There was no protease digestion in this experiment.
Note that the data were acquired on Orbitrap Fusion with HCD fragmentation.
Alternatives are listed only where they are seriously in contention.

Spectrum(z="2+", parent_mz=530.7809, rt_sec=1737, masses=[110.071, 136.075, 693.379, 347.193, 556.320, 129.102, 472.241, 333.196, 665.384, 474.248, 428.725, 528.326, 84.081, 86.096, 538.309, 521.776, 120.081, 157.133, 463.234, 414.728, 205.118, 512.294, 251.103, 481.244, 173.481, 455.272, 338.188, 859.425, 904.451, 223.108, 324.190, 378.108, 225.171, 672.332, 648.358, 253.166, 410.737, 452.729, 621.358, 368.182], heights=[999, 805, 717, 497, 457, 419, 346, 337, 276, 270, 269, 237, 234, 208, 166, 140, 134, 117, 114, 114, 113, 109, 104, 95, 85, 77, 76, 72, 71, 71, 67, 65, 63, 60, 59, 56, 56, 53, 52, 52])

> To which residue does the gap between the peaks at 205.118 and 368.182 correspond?
Between the peaks lies a gap of 163.064, matching tyrosine (Y), for which the residue mass is 163.063.

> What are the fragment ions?
* 205.118 = y2 +SV
* 368.182 = y3 +Y
* 904.451 = y8
* 452.729 = y8++
* 455.272 = b4
* 556.320 = b5 +T
* 693.379 = b6 +H
* 347.193 = b6++
* 428.725 = b7++ +Y
* 472.241 = b8++ +S
* 253.166 = b2-NH3
* 538.309 = b5-H2O
* 338.188 = b6-H2O++
* 463.234 = b8-H2O++
* 528.326 = a5
* 665.384 = a6
* 521.776 = prec-H2O++
* 223.108 = int. YS-CO
* 251.103 = int. YS
* 86.096 = imm(L/I)
* 110.071 = imm(H)
* 136.075 = imm(Y)

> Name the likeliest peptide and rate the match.
* RLQGTHYSV [99%]

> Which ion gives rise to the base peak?
m/z: 110.071 | Ion: imm(H) | Description: the immonium ion of histidine

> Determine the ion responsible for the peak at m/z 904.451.
m/z 904.451, ion y8, the last 8 residues (LQGTHYSV), charge 1+.